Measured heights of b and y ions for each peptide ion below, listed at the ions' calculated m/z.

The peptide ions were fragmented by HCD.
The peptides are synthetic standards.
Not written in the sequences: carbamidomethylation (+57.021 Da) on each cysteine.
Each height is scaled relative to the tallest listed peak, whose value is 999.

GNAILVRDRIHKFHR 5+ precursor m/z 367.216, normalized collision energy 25
156.593(10) = y_2^2
172.072(108) = b_2
175.119(139) = y_1
230.127(50) = y_3^2
243.109(33) = b_3
294.174(94) = y_4^2
312.178(157) = y_2
331.867(43) = y_7^3
332.530(5) = b_9^3
362.704(6) = y_5^2
370.224(951) = b_10^3
419.246(12) = y_6^2
422.243(23) = y_9^3
455.265(108) = y_10^3
459.246(182) = y_3
492.960(999) = y_11^3
497.296(17) = y_7^2
530.655(302) = y_12^3
554.334(45) = y_13^3
554.810(8) = y_8^2
587.341(35) = y_4

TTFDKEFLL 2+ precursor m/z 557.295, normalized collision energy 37
132.102(992) = y_1
203.103(999) = b_2
245.186(348) = y_2
350.171(27) = b_3
465.198(177) = b_4
593.293(184) = b_5
649.392(131) = y_5
722.336(629) = b_6
764.419(163) = y_6
869.404(410) = b_7
911.487(148) = y_7
982.488(43) = b_8

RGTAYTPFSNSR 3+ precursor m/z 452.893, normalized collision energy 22
175.119(14) = y_1
262.151(5) = y_2
275.143(16) = b_5^2
305.651(3) = y_5^2
325.666(118) = b_6^2
354.177(999) = y_6^2
374.193(24) = b_7^2
376.194(42) = y_3
386.215(142) = b_4
404.701(79) = y_7^2
463.226(248) = y_4
549.278(556) = b_5
610.294(247) = y_5
650.326(556) = b_6
707.347(716) = y_6
808.395(16) = y_7
894.447(6) = b_8

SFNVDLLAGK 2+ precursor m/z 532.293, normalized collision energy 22
147.113(10) = y_1
204.134(114) = y_2
235.108(521) = b_2
275.171(133) = y_3
349.151(186) = b_3
358.221(1) = y_7^2
388.255(66) = y_4
415.243(93) = y_8^2
448.219(103) = b_4
488.777(86) = y_9^2
501.340(65) = y_5
563.246(19) = b_5
616.366(419) = y_6
676.330(19) = b_6
715.435(263) = y_7
789.414(25) = b_7
829.478(999) = y_8
860.451(19) = b_8
917.473(3) = b_9
976.546(6) = y_9

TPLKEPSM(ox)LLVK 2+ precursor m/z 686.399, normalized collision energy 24
147.113(406) = y_1
199.108(129) = b_2
312.192(209) = b_3
440.287(453) = b_4
530.807(241) = y_9^2
563.812(157) = b_10^2
569.329(429) = b_5
587.349(451) = y_10^2
635.876(409) = y_11^2
803.470(882) = y_7
932.512(999) = y_8
1060.607(471) = y_9
1225.686(169) = b_11